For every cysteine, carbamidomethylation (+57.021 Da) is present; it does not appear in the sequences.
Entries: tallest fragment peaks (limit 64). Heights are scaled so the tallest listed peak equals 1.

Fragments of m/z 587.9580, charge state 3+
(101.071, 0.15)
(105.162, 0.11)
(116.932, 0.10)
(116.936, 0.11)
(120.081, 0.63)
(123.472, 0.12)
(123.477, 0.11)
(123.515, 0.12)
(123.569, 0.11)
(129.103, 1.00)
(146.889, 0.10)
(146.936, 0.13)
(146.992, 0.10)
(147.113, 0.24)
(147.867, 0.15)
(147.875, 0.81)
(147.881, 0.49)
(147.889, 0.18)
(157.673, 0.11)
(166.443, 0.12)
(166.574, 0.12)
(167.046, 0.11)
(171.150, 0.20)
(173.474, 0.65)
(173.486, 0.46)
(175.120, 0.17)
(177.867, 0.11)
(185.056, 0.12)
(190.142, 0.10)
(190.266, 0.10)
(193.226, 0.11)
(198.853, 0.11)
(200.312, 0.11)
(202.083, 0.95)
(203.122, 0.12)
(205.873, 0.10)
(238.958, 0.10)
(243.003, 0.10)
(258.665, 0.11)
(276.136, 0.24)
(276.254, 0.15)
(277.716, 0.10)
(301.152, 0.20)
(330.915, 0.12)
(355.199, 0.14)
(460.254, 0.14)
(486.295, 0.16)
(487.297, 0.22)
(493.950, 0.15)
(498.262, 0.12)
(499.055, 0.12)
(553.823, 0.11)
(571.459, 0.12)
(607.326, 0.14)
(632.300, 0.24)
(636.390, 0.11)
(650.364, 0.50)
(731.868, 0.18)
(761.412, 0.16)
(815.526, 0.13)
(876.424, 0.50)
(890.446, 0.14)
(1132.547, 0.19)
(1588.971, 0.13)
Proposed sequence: SNVVVMGAQWGDEGKGK
Certainty: 90%
Mods: none
Precursor mass error: +0.3 ppm
Explained intensity: 27%
Backbone bonds with an ion: 6 of 16
From protein: Adenylosuccinate synthetase (purA, Q725K9)
Species: Nitratidesulfovibrio vulgaris
Observed mass: 1760.852 Da
Interpreted peaks: 147.113 y1, 876.424 y8, 1132.547 y11, 632.300 y12++, 202.083 b2, 301.152 b3, 129.103 y1-H2O, 185.056 b2-NH3, 101.071 Q immonium

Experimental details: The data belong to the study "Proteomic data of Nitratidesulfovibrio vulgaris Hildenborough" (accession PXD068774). The analysed material came from Nitratidesulfovibrio vulgaris str. Hildenborough. The sample: strain: Hildenborough DSM 644; material: whole cell pellet; treatment: no sulfamethoxazole; dose: 0 µM; medium: hydrogen, acetate, sulfate; time: day 31, late stationary phase; extract: tryptic digest of crude extract. Digestion of the proteins employed trypsin. Measured on Orbitrap Fusion (HCD).